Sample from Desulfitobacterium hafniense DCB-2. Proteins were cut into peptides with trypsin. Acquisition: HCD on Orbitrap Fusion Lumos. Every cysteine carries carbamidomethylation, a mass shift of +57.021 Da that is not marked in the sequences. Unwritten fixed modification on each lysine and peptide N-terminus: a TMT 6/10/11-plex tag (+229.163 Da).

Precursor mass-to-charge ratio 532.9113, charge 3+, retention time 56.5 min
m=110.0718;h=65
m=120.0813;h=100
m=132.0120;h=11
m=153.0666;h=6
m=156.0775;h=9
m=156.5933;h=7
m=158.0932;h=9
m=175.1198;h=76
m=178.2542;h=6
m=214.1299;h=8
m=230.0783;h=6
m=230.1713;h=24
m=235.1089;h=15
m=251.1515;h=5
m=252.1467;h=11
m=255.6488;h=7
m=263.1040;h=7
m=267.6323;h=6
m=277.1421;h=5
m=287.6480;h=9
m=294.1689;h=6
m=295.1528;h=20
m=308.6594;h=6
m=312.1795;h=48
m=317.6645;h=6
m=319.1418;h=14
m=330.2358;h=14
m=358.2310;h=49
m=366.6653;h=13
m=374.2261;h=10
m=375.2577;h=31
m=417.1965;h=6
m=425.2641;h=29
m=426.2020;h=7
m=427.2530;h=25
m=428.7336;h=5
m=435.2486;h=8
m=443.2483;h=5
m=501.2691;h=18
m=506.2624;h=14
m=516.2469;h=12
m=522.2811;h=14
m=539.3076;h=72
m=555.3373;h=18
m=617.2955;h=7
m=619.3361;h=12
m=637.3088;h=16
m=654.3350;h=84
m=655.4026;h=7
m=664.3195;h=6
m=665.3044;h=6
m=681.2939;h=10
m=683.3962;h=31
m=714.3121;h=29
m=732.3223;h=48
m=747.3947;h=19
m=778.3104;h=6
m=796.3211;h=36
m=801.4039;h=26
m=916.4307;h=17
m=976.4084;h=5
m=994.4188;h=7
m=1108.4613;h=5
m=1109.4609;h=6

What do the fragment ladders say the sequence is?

At charge 3+, a precursor m/z of 532.9113 gives a neutral mass of 1595.712 Da.

From a start of water plus a proton (19.018), the y ions read from the C-terminal end:
y1 175.1198: +156.1020 = R
y2 312.1795: +137.0597 = H
y3 425.2641: +113.0846 = L/I
y4 539.3076: +114.0435 = N
y5 654.3350: +115.0274 = D
y6 801.4039: +147.0689 = F
y7 916.4307: +115.0268 = D
From the last y ion to the whole peptide (MH+): 680.29 = a gap that this step does not resolve

b series, read from the N-terminus, starting from a proton (1.007):
b1 358.2310: +357.2237 = Q with the terminal +229.16
b ion 681.2939: +323.0629 = a gap that this step does not resolve
b ion 796.3211: +115.0272 = D

Partial sequence: Q{323.0629}DFDNLHR. Any L could be I.

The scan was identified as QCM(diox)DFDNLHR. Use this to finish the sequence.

C(cam)M(diox) accounts for the 323.0629 gap (calc. 323.061).
Calculated mass 1595.702 Da; observed 1595.712 Da.

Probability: 90%
Fragment ions: 110.0718 is immonium H | 120.0813 is immonium F | 156.5933 is y2^2 | 158.0932 is y1-NH3 | 175.1198 is y1 | 230.0783 is internal-DN | 230.1713 is intact tag | 235.1089 is internal-DF-CO | 251.1515 is internal-LH | 263.1040 is internal-DF | 294.1689 is y2-H2O | 295.1528 is y2-NH3 | 312.1795 is y2 | 330.2358 is a1 | 358.2310 is b1 | 425.2641 is y3 | 522.2811 is y4-NH3 | 539.3076 is y4 | 637.3088 is y5-NH3 | 654.3350 is y5 | 681.2939 is b3 | 778.3104 is b4-H2O | 796.3211 is b4 | 801.4039 is y6 | 916.4307 is y7